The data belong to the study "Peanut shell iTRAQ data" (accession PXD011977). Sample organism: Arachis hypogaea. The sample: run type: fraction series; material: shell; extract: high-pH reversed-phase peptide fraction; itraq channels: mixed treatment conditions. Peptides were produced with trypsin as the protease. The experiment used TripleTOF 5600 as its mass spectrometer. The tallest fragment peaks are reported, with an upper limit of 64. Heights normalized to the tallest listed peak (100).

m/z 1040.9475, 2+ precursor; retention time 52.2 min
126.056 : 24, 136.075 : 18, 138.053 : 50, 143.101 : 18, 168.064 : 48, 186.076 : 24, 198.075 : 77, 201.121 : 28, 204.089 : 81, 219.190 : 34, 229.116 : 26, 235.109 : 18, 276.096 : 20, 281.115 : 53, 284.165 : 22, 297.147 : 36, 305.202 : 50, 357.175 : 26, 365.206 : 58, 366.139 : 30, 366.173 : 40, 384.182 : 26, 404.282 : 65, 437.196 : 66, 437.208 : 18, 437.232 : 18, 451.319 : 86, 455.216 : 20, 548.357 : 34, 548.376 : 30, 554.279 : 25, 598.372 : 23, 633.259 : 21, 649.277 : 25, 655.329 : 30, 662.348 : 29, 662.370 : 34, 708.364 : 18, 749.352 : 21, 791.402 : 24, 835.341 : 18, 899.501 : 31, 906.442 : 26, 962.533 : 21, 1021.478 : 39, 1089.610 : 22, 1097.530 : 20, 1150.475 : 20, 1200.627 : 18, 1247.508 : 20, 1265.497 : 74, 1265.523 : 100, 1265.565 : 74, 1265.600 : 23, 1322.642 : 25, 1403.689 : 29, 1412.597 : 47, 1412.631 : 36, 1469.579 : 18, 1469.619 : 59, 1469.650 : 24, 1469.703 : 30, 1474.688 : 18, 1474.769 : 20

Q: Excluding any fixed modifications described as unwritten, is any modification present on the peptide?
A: Yes. Present: an iTRAQ 8-plex tag on the N-terminus.

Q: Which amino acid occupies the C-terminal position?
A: D, that is, aspartate.

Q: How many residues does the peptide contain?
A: Number of residues: 15.

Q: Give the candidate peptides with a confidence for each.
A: [iTRAQ8plex]-VEEEDDEDFGMSLFD
Reliability: near certain

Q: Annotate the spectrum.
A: 281.115 y2 | 404.282 b1 | 662.370 b3 | 791.402 b4 | 906.442 b5 | 1021.478 b6 | 1247.508 b8-H2O | 1265.523 b8 | 1412.597 b9 | 1469.619 b10

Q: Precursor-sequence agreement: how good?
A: m/z calculated: 1040.9460. Resulting error: +1.5 ppm.

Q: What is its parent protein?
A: 60S acidic ribosomal protein P3 (Ahy_A10g050391, A0A445B993), residues 106 to 120.